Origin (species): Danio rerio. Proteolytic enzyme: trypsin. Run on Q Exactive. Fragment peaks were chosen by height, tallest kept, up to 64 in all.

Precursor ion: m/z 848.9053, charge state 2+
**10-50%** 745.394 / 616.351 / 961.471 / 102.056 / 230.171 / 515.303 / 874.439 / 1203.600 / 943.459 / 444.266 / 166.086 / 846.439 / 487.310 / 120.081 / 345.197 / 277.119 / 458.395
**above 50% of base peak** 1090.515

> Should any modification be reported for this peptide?
Yes. Modification list: a TMT 6/10/11-plex tag on the N-terminus.

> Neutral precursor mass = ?
1695.796 Da. Working: subtract the proton mass 1.00728 from the m/z, then multiply by 2.

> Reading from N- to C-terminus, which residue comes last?
Phenylalanine, i.e. F.

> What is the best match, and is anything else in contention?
{"[+229.1629]-VDATEESELAQEF": "98%"}

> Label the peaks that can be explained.
y1 +F 166.086
b2 +[+229.1629]-VD 444.266
b3 +A 515.303
b4 +T 616.351
b5 +E 745.394
b6 +E 874.439
b7 +S 961.471
b8 +E 1090.515
b9 +L 1203.600
y2-18 277.119
b7-18 943.459
a3 487.310
a6 846.439
imm E 102.056
imm F 120.081
tag ion 230.171

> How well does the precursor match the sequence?
Taking 848.9094 as the calculated m/z, the error equals -4.8 ppm.

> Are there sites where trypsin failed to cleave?
Zero missed sites.